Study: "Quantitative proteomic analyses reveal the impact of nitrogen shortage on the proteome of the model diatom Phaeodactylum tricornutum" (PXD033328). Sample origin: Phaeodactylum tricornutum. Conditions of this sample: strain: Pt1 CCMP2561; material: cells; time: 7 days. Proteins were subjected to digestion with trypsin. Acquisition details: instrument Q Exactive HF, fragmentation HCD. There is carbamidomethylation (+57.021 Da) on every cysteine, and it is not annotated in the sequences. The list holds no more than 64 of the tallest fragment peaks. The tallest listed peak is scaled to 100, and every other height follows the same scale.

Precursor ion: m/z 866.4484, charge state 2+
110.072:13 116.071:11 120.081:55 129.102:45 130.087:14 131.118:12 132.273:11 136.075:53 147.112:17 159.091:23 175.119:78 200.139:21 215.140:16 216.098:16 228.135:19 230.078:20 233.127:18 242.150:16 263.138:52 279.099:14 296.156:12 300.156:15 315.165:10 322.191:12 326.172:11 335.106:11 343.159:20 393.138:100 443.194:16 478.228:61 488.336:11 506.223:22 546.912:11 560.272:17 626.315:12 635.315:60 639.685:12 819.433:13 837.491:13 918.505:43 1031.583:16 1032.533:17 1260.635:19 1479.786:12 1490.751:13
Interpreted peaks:
175.119  y1
635.315  y5
120.081  immonium F
918.505  y8
343.159  int NDI
242.150  b2
1031.583  y9
1490.751  y13
819.433  y7
326.172  b3-NH3
Possible peptides:
- LQTENDIVALPFTDR (prob. 99%)
PTMs: none; Theoretical neutral mass: 1730.8839 Da; Protein: Rhodanese domain-containing protein (PHATRDRAFT_20318, B7FZ80); Organism: Phaeodactylum tricornutum